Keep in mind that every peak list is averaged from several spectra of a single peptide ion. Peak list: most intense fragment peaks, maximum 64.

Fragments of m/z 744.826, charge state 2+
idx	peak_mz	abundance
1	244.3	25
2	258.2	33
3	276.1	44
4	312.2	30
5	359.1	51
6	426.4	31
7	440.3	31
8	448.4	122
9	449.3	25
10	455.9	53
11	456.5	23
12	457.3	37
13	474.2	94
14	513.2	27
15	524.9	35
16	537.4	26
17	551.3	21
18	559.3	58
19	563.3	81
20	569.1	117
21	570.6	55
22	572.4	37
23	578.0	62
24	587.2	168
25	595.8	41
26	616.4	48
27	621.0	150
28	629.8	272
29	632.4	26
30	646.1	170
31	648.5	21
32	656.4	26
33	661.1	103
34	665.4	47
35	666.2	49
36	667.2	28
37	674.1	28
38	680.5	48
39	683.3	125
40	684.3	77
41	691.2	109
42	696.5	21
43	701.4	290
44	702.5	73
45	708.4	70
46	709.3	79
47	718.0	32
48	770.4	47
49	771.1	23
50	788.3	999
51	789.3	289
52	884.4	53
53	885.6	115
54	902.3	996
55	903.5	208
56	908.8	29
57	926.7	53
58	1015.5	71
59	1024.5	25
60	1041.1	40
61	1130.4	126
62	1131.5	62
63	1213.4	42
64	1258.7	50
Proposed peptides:
  TEQDINPQDGDEK (almost certain, 99%)
Modified residues: none | Protein match: tRNA pseudouridine synthase 4 (SPBC11C11.10, O59721) | Taxon: Schizosaccharomyces pombe
Fragment ions: y7 = 788.3 | y8 = 902.3 | b6 = 701.4 | y7 isotope = 789.3 | y11++ = 629.8 | b5 = 587.2 | y11-H2O++ = 621.0 | y10 = 1130.4 | b6-H2O = 683.3 | y4 = 448.4 | b5-H2O = 569.1 | y6 = 691.2 | b4 = 474.2 | y5 = 563.3 | b6 isotope = 702.5 | y9 = 1015.5 | y10 isotope = 1131.5 | a5 = 559.3 | y8-H2O = 884.4 | b3 = 359.1 | y2 = 276.1 | b11 = 1213.4 | b4-NH3 = 457.3 | y2-H2O = 258.2 | b9-NH3 = 1024.5 | y4 isotope = 449.3

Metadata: This one is from Schizosaccharomyces pombe. Peptides were fragmented with CID. The fragment scans are low resolution (about ±0.5 m/z).